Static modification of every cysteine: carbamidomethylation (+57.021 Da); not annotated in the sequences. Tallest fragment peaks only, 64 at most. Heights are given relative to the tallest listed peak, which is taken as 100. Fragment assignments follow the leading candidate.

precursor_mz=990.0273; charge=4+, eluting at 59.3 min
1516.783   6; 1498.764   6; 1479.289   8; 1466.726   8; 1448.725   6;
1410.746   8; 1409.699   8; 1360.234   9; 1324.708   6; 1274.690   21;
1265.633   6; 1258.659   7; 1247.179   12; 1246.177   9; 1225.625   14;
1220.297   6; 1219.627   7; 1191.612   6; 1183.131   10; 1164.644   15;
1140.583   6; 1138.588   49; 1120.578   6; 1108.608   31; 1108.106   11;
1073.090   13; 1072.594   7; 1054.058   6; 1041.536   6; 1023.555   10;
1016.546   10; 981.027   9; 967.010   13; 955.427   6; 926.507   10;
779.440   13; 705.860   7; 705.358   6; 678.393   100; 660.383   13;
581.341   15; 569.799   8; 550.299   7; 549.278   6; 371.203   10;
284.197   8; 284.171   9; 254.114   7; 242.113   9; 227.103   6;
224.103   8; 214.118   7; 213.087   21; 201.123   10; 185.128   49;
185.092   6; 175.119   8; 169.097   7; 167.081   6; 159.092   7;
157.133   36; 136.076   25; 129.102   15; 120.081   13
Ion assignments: 284.17 [y2]; 371.20 [y3]; 581.34 [y5]; 678.39 [y6]; 779.44 [y7]; 926.51 [y8]; 1041.54 [y9]; 1138.59 [y10]; 569.80 [y10^2]; 1225.63 [y11]; 1409.70 [y13]; 705.36 [y13^2]; 1466.73 [y14]; 1324.71 [y25^2]; 1360.23 [y26^2]; 1191.61 [y34^3]; 185.13 [b2]; 284.20 [b3]; 1072.59 [b21^2]; 1108.11 [b22^2]; 1164.64 [b23^2]; 1246.18 [b24^2]; 1274.69 [b25^2]; 129.10 [y1-H2O]; 660.38 [y6-H2O]; 1120.58 [y10-H2O]; 1448.73 [y14-H2O]; 157.13 [a2]; 167.08 [internal PS-H2O]; 185.09 [internal PS]; 201.12 [internal VT]; 213.09 [internal PD]; 214.12 [internal AAA]; 224.10 [internal GPS-H2O]; 242.11 [internal GPS]; 120.08 [F immonium]; 136.08 [Y immonium]; 705.86 [y13^2 iso1]; 1073.09 [b21^2 iso1]
Rank 1: AIVTNDSGLMHVAAALNRPLVALYGPSSPDFTPPLSHK
Confidence in the match: 0.99
Formula: C178H282N48O52S
Monoisotopic mass: 3956.0618 Da
Mass error: +4.6 ppm
Cleavages seen: 19 of 37
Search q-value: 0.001
From protein: Lipopolysaccharide heptosyltransferase 2 (waaF, P37692)
Residues: 264-301
Taxon: Escherichia coli

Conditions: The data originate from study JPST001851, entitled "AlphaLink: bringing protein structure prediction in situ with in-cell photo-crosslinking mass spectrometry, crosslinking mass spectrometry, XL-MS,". The sample was sourced from Escherichia coli. The sample: run type: fraction series; strain: K12; material: cells; treatment: photo-leucine labelling and in-cell UV crosslinking; dose: 0.75 mM photo-leucine; time: 22 h growth; medium: M9 minimal medium with 0.2% glucose; extract: membrane fraction, crosslinked peptides enriched by SCX and SEC; fraction: SCX18_SEC6. The protein sample was treated with trypsin for digestion. Instrument = Orbitrap Fusion Lumos.